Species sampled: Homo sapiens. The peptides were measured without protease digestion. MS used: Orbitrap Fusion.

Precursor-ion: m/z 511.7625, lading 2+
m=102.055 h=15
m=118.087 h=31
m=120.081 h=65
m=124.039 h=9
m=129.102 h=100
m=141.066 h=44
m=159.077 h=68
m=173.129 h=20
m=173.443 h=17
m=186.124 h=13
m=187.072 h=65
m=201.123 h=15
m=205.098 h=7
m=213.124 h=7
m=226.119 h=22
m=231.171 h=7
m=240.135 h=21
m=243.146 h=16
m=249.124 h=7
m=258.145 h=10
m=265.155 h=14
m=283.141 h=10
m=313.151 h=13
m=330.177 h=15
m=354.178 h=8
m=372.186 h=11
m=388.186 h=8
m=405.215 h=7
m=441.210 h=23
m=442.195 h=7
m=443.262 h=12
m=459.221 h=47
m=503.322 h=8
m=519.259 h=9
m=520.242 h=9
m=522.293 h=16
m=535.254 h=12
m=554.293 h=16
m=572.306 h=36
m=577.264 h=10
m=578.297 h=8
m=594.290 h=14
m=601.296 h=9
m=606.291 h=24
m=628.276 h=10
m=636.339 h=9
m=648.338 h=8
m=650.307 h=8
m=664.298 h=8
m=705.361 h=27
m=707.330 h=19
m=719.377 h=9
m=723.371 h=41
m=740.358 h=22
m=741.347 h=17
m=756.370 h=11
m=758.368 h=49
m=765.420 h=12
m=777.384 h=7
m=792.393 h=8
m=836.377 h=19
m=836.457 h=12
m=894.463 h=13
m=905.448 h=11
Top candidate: GELSNKEFV (very strong)
Modified residues: none | Formula: C45H71N11O16 | Calculated monoisotopic mass: 1021.5080 Da | Precursor mass error: +2.4 ppm | Intensity explained: 46% | Backbone bonds with an ion: 6 of 8 | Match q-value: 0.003 | Protein: Calcium uptake protein 1, mitochondrial (MICU1, Q9BPX6) | Location: 426-434 | Residues whose order the peaks leave open: G1-E2, K6-E7
Peak assignments: {"102.055": "immonium E", "118.087": "y1", "120.081": "immonium F", "159.077": "a2", "187.072": "b2", "265.155": "y2", "330.177": "int. SNK", "354.178": "int. NKE-H2O", "372.186": "int. NKE", "443.262": "int. LSNK", "459.221": "int. SNKE", "519.259": "int. NKEF", "522.293": "y4", "636.339": "y5", "705.361": "y6-H2O", "723.371": "y6", "740.358": "b7-H2O", "741.347": "b7-NH3", "758.368": "b7", "836.457": "y7", "905.448": "b8"}
Looks chimeric with: KEFDGKSLV, 2+, precursor 511.78. Ions: y2 231.171, b2 258.145, b3 405.215, y5 503.322, b4 520.242, b5 577.264, y7 765.420, b7 792.393, y8 894.463